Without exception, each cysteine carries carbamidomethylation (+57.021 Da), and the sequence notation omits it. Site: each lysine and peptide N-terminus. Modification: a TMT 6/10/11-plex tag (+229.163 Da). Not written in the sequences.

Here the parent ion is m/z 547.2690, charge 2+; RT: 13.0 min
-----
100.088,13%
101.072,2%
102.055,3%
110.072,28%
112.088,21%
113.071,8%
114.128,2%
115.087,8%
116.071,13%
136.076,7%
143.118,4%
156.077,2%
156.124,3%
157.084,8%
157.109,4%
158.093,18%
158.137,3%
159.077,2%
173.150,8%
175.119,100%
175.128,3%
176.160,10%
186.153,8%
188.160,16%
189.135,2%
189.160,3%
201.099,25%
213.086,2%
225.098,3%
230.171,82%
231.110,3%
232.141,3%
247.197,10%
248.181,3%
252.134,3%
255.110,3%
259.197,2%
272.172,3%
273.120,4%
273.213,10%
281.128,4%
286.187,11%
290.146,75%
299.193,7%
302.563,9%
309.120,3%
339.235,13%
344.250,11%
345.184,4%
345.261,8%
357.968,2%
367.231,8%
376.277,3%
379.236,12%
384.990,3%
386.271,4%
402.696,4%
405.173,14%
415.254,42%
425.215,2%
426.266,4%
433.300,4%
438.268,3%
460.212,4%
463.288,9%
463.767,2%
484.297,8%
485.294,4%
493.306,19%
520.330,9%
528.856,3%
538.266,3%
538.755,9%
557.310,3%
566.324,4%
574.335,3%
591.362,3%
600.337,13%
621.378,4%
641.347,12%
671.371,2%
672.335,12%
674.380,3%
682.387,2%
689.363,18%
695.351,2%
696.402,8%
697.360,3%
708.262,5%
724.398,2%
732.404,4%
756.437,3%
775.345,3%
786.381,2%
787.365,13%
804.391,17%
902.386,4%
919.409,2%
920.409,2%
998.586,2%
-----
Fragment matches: 175.119 is y1 +R, 290.146 is y2 +D, 405.173 is y3 +D, 708.262 is y6 +GMD, 386.271 is b1 +R, 574.335 is b3 +GM, 689.363 is b4 +D, 345.184 is b4^2, 804.391 is b5 +D, 402.696 is b5^2, 919.409 is b6 +D, 460.212 is b6^2, 157.109 is y1-H2O, 158.093 is y1-NH3, 273.120 is y2-NH3, 426.266 is b2-NH3, 557.310 is b3-NH3, 672.335 is b4-NH3, 786.381 is b5-H2O, 787.365 is b5-NH3, 902.386 is b6-NH3, 538.266 is precursor-H2O^2, 538.755 is precursor-NH3^2, 112.088 is R-NH3 immonium, 230.171 is cleaved tag, 920.409 is b6 13C
First choice: RGMDDDR
P(correct): 0.90
Modifications: only the fixed ones
Theoretical neutral mass: 1092.5185 Da
Mass error: +4.5 ppm
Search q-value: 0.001
Protein match: Eukaryotic translation initiation factor 3 subunit A (Eif3a, P23116)
Taxon: Mus musculus
Neutral mass: 1092.523 Da

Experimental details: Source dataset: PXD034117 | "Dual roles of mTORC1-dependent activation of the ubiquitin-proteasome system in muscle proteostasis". Source organism: Mus musculus. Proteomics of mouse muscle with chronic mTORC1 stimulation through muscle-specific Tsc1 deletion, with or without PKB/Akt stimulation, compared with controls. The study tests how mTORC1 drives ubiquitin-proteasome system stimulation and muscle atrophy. Sample details: material: skeletal muscle. The proteins had been digested by trypsin. Tandem mass spectra were obtained on Q Exactive HF.